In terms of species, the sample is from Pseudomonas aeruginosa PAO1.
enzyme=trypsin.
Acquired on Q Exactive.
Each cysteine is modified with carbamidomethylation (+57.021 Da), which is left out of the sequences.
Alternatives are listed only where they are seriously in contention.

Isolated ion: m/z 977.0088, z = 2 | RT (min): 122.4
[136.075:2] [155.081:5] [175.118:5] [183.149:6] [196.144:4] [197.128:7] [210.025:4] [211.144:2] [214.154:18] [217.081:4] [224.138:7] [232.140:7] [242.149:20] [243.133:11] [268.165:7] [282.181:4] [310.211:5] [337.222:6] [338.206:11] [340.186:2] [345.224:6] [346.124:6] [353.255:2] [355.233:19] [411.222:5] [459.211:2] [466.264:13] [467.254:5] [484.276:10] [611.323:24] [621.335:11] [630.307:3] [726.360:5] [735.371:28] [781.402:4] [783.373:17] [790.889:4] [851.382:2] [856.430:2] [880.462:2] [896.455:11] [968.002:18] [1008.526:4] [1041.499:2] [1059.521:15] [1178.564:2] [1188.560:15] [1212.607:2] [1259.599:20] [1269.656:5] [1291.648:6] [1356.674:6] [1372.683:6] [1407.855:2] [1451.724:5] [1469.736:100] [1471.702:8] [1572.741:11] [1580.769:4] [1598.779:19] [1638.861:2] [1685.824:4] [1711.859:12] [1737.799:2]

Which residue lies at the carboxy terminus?
R (arginine).

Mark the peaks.
| m/z | ion |
|---|---|
| 175.118 | y1+ +R |
| 232.140 | y2+ +G |
| 345.224 | y3+ +I |
| 611.323 | y5+ +HE |
| 783.373 | y7+ +GD |
| 896.455 | y8+ +L |
| 1059.521 | y9+ +Y |
| 1188.560 | y10+ +E |
| 1259.599 | y11+ +A |
| 630.307 | y11++ |
| 1372.683 | y12+ +L |
| 1469.736 | y13+ +P |
| 735.371 | y13++ |
| 1598.779 | y14+ +E |
| 1711.859 | y15+ +L |
| 856.430 | y15++ |
| 242.149 | b2+ +QL |
| 355.233 | b3+ +L |
| 484.276 | b4+ +E |
| 1451.724 | y13-H2O+ |
| 1580.769 | y14-H2O+ |
| 790.889 | y14-H2O++ |
| 224.138 | b2-H2O+ |
| 337.222 | b3-H2O+ |
| 338.206 | b3-NH3+ |
| 466.264 | b4-H2O+ |
| 467.254 | b4-NH3+ |
| 214.154 | a2+ |
| 968.002 | prec-H2O++ |
| 183.149 | int. PL-CO |
| 211.144 | int. PL |
| 243.133 | int. LE |
| 282.181 | int. PLA |
| 340.186 | int. LEP |
| 411.222 | int. EPLA |
| 136.075 | imm. Y |

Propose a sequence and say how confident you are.
QLLEPLAEYLGDHEIGR
Conf.: 99%
Also possible: none close
Further peaks fit a co-eluting peptide: SEELLFEGEEQPHLLLVDDDPTFTR/3 at m/z 977.15, with b2+ 217.081, b3+ 346.124, b4+ 459.211, y5+ 621.335, y7+ 851.382, y10+ 1178.564, y11+ 1291.648